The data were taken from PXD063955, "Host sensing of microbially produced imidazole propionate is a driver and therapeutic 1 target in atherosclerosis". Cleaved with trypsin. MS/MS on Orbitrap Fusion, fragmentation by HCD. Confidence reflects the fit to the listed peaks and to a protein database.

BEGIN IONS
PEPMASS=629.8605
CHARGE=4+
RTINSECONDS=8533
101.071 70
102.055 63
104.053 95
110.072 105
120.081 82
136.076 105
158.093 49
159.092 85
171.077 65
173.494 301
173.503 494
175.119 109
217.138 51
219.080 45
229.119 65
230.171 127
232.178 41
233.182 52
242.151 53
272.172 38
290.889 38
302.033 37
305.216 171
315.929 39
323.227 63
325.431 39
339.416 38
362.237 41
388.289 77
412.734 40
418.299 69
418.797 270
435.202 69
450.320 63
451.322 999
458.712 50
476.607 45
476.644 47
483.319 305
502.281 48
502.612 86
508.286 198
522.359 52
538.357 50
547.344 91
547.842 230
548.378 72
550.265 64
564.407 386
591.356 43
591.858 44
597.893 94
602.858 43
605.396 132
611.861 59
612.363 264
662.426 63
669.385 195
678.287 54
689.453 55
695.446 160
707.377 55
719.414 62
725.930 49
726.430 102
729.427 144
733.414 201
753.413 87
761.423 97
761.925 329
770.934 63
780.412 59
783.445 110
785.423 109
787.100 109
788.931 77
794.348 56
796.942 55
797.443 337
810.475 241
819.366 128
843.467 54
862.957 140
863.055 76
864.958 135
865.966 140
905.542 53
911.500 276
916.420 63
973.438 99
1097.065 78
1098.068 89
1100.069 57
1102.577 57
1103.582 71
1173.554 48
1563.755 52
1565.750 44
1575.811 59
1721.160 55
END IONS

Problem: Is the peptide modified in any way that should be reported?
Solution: Yes, the peptide has a TMTpro tag on the N-terminus, a TMTpro tag on K1 and a TMTpro tag on K14.

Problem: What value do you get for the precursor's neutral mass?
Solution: Take the m/z, subtract 1.00728, multiply what remains by 4, and you get 2515.413 Da.

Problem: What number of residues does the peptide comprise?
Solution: It contains 14 residues.

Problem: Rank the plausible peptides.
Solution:
- [TMTpro]-K[TMTpro]VEEENQGAIDMIK[TMTpro]: firm, 99%

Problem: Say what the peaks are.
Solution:
imm. Q: 101.071
imm. E: 102.055
imm. M: 104.053
internal VE: 229.119
internal GAI: 242.151
cleaved tag: 305.216
b2++: 418.797
y1: 451.322
b3++: 483.319
b4++: 547.842
y2: 564.407
b5++: 612.363
b6++: 669.385
y3: 695.446
b7++: 733.414
b8-NH3++: 753.413
b8++: 761.925
b9-NH3++: 788.931
b9++: 797.443
y4: 810.475
y5-H2O: 905.542
b11++: 911.500

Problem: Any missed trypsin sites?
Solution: The chain stayed uncut after K1, which makes 1.